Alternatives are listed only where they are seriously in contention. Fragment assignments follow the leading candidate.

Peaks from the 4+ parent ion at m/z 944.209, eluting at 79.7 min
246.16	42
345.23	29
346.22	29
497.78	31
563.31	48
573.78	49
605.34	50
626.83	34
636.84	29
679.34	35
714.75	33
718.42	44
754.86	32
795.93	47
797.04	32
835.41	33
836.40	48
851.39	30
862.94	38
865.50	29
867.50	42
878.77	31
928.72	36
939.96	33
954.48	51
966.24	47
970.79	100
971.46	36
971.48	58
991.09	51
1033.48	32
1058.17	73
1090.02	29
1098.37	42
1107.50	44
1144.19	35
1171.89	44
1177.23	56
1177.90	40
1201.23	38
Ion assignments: [(246.16, "y_2"), (345.23, "y_3"), (497.78, "y_8^2"), (573.78, "b_10^2"), (605.34, "y_5"), (626.83, "y_10-H2O^2"), (679.34, "y_11^2"), (718.42, "y_6"), (835.41, "b_22^3"), (851.39, "b_15-H2O^2"), (865.50, "y_7"), (939.96, "precursor-NH3^4"), (1177.90, "y_30^3")]
Best candidate: KNEAAINEIM[Dioxidation]EDLDTNVDKQLSFEEFIM[Oxidation]LVAR
Match confidence: 25%
Lower-ranked matches: something else [75%]

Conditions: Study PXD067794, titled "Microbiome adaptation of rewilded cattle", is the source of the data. Taxon: Bos taurus. Digest: trypsin. Note that the instrument was timsTOF Pro.